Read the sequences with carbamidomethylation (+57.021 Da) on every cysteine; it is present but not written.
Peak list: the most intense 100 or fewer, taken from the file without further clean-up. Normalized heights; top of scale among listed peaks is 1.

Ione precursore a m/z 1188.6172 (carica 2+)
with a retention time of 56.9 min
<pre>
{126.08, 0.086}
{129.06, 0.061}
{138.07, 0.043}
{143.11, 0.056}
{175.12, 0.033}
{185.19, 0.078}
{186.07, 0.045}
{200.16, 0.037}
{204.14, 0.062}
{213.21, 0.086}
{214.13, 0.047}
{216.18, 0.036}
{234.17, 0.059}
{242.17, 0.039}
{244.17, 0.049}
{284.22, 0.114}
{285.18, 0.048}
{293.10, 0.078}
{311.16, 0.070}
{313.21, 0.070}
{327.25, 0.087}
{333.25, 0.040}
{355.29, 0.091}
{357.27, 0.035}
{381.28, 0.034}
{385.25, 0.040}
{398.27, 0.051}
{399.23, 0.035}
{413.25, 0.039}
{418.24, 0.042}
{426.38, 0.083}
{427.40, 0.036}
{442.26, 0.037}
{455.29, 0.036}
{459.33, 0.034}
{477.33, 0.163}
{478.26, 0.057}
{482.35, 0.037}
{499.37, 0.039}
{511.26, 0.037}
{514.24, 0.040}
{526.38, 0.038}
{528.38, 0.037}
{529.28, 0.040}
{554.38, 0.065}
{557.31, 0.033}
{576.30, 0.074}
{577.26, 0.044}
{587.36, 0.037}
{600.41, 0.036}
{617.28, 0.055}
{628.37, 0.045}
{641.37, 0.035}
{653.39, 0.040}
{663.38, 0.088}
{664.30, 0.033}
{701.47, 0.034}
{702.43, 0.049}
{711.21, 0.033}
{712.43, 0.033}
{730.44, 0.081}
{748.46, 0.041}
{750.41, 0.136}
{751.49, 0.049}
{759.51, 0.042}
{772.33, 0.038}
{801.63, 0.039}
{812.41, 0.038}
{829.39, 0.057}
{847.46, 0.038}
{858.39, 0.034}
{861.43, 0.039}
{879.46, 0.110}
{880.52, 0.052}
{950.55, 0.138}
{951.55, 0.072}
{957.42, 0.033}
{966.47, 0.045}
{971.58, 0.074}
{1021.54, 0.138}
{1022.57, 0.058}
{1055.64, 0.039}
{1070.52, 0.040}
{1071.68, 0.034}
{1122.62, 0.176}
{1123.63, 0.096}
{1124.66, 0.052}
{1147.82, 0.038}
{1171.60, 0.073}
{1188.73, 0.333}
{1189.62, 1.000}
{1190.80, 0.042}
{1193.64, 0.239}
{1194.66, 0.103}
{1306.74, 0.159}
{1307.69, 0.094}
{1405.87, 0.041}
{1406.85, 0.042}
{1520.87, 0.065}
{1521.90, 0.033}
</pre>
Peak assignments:
| m/z | ion |
|---|---|
| 129.06 | y1-H2O+ |
| 185.19 | a2+ |
| 213.21 | b2+ |
| 216.18 | y2-H2O+ |
| 234.17 | y2+ |
| 284.22 | b3+ |
| 327.25 | a4+ |
| 333.25 | y3+ |
| 355.29 | b4+ |
| 398.27 | a5+ |
| 426.38 | b5+ |
| 459.33 | y5-H2O+ |
| 477.33 | y5+ |
| 478.26 | y5+ iso1 |
| 526.38 | a6+ |
| 554.38 | b6+ |
| 576.30 | y6+ |
| 641.37 | b7+ |
| 663.38 | y7+ |
| 664.30 | y7+ iso1 |
| 750.41 | y8+ |
| 751.49 | y8+ iso1 |
| 861.43 | y9-H2O+ |
| 879.46 | y9+ |
| 880.52 | y9+ iso1 |
| 950.55 | y10+ |
| 951.55 | y10+ iso1 |
| 971.58 | b10+ |
| 1021.54 | y11+ |
| 1022.57 | y11+ iso1 |
| 1070.52 | b11+ |
| 1071.68 | b11+ iso1 |
| 1122.62 | y12+ |
| 1123.63 | y12+ iso1 |
| 1193.64 | y13+ |
| 1194.66 | y13+ iso1 |
| 1306.74 | y14+ |
| 1307.69 | y14+ iso1 |
| 1405.87 | y15+ |
| 1406.85 | y15+ iso1 |
| 1520.87 | y16+ |
| 1521.90 | y16+ iso1 |
Leading candidate: LVAAAQSSQDVLATAAESSVGSVSK
Conf.: 0.99
Calculated mass: 2375.2180 Da; Intensity explained: 47%; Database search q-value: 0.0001; Protein's organism: Exaiptasia diaphana; Neutral mass: 2375.220 Da; Residues the ladder does not order: L1-V2, S8-Q9, G21-S22, S24-K25

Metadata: Origin (species): Exaiptasia diaphana. Experimental condition: material: host tissue fraction (symbionts removed). Enzymatic digestion was performed using trypsin. Measured on Orbitrap Fusion Lumos (HCD). Fragment m/z values are accurate only to about 0.5.